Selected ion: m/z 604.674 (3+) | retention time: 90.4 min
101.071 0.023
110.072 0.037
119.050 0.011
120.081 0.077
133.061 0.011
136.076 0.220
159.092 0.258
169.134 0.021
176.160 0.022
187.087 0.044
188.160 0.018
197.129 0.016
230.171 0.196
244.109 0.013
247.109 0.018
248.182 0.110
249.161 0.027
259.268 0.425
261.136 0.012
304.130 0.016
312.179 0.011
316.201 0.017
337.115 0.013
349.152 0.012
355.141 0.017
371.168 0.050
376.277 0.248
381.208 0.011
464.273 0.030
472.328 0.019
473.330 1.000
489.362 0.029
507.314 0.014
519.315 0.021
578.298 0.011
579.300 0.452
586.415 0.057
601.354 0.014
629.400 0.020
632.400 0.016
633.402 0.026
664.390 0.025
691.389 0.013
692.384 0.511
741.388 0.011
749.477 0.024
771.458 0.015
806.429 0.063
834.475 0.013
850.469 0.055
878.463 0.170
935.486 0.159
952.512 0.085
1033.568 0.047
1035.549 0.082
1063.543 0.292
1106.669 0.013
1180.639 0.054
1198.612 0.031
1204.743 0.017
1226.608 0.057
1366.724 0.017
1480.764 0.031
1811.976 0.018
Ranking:
  [TMT6plex]-SFDLWGQYIPK[TMT6plex] (prob. 99%)
Theoretical neutral mass: 1811.0024 Da; Protein: Uncharacterized protein YyaP (yyaP, P37508); Residues: 56-66; Precursor neutral mass: 1811.000 Da; Residues whose order the peaks leave open: S1-F2
Fragment assignments:
473.33 y2
692.38 b4
579.30 b3
1063.54 b7
159.09 imm. W
376.28 y1
136.08 imm. Y
230.17 tag ion
878.46 b5
935.49 b6
1035.55 a7
120.08 imm. F
1226.61 b8
586.42 y3
850.47 a5
1198.61 a8
464.27 b2
664.39 a4
749.48 y4
101.07 imm. Q
244.11 int(WG)
349.15 int(GQY)

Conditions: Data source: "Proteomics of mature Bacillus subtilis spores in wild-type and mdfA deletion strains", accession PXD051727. The biological source of the sample is Bacillus subtilis PY79. Sample details: strain: PY79; material: mature spores; extract: high pH reversed-phase peptide fraction; fraction: 7. Peptides were produced with trypsin as the protease. What were the spectra measured on? Orbitrap Fusion.